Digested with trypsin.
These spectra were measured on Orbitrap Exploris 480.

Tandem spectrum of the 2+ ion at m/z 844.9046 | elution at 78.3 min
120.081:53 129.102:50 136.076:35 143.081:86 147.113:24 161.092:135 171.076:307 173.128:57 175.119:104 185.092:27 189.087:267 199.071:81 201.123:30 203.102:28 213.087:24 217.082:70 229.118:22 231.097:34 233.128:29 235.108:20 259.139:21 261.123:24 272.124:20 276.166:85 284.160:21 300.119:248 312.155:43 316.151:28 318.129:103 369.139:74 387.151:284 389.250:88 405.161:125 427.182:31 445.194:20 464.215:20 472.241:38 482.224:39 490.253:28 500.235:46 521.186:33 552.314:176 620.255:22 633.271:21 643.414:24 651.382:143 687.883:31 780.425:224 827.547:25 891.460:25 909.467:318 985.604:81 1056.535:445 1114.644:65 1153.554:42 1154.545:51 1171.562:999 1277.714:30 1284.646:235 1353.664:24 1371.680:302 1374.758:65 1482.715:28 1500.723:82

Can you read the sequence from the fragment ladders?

From precursor m/z 844.9046 and charge 2+, the neutral mass comes to 1687.795 Da.

y series (read from the C-terminus; start 19.018, water plus a proton):
y1 175.119: +156.101 = R
y2 276.166: +101.047 = T
y3 389.250: +113.084 = L/I
y4 552.314: +163.064 = Y
y5 651.382: +99.068 = V
y6 780.425: +129.043 = E
y7 909.467: +129.042 = E
y8 1056.535: +147.068 = F
y9 1171.562: +115.027 = D
y10 1284.646: +113.084 = L/I
y11 1371.680: +87.034 = S
y12 1500.723: +129.043 = E
Going from the last y ion to the whole peptide (MH+): 188.08 = perhaps G + M, or S + T (order unknown)

The b ladder begins at 1.007 (a proton) and is read from the N-terminus:
b2 189.087: +188.080 = perhaps G + M, or S + T (order unknown)
b3 318.129: +129.042 = E
b4 405.161: +87.032 = S
b6 633.271: +228.110 = perhaps D + L/I, or E + V, or M + P (order unknown)

Together the steps give (188.080 Da)ESLDFEEVYLTR, with each open stretch written as its mass. Each L may be isoleucine.

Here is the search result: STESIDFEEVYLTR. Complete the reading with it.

ST accounts for the 188.080 gap (calc. 188.080).
Its calculated mass is 1687.794 Da, and the precursor gives 1687.795.

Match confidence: 0.99
Interpreted peaks: 1171.56 y9, 1056.54 y8, 909.47 y7, 171.08 b2-H2O, 1371.68 y11, 387.15 b4-H2O, 189.09 b2, 300.12 b3-H2O, 1284.65 y10, 780.43 y6, 552.31 y4, 651.38 y5, 161.09 a2, 405.16 b4, 175.12 y1, 318.13 b3, 389.25 y3, 276.17 y2, 1500.72 y12, 199.07 int. ES-H2O, 217.08 int. ES, 173.13 int. SI-CO, 120.08 F immonium, 1154.55 y9-NH3, 500.24 b5-H2O, 1153.55 y9-H2O, 136.08 Y immonium, 231.10 int. TE, 521.19 int. DFEE, 201.12 int. SI, 203.10 int. TE-CO, 316.15 int. SID, 1482.72 y12-H2O, 891.46 y7-H2O, 213.09 int. TE-H2O, 1353.66 y11-H2O, 229.12 int. ID, 259.14 y2-NH3, 633.27 b6, 445.19 int. ESID